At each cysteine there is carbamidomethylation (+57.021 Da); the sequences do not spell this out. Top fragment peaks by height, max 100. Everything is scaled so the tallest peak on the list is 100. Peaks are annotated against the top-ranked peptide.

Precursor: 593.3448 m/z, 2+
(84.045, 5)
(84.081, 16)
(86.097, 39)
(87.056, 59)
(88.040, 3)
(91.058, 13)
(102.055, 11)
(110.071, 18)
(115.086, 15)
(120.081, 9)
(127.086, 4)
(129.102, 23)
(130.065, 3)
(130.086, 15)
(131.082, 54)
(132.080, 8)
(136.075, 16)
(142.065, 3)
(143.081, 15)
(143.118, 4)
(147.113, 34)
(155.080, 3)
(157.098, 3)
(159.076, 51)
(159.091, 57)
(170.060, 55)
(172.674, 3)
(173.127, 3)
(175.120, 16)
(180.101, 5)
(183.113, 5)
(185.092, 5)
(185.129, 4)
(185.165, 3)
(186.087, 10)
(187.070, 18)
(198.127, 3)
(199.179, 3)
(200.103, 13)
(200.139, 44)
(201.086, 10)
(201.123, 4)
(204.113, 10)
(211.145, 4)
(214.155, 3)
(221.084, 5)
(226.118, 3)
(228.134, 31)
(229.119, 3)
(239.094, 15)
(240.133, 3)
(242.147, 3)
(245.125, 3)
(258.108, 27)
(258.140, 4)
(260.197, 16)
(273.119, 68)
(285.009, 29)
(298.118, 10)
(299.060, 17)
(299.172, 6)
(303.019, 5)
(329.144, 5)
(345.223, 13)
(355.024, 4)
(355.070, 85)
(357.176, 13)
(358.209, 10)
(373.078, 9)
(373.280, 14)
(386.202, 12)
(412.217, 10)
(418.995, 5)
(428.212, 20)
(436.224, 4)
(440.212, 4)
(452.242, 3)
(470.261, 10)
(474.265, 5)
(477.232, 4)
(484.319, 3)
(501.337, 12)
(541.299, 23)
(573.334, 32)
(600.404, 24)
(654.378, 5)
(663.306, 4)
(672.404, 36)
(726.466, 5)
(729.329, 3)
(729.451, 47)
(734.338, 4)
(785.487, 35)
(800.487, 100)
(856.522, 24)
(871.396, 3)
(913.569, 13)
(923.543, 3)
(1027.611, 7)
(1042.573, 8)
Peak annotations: 147.113 y1 +K, 260.197 y2 +I, 373.280 y3 +I, 501.337 y4 +Q, 600.404 y5 +V, 729.451 y6 +E, 800.487 y7 +A, 913.569 y8 +L, 1027.611 y9 +N, 159.076 b2 +SA, 273.119 b3 +N, 386.202 b4 +L, 129.102 y1-H2O, 130.086 y1-NH3, 484.319 y4-NH3, 440.212 b5-NH3, 131.082 a2, 245.125 a3, 358.209 a4, 299.172 int. ANL, 357.176 int. EVQ, 428.212 int. NLAE, 470.261 int. EVQI, 84.045 immonium E-H2O, 84.081 immonium K-NH3, 86.097 immonium L/I, 87.056 immonium N, 102.055 immonium E
ID: SANLAEVQIIK [confident, 99%]
Modifications: none
Chemical formula: C52H92N14O17
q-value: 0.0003
Precursor neutral mass: 1184.675 Da

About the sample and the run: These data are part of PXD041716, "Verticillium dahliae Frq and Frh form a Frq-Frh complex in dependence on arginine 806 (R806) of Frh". The specimen is from Verticillium dahliae JR2. Experimental condition: strain: JR2; material: mycelium; medium: simulated xylem medium; time: 2 days; extract: GFP pull-down eluate. Protease for the digest: trypsin. MS/MS acquired on Q Exactive HF. Multiply charged fragments may be listed at their singly charged m/z, since the data were charge-deconvoluted.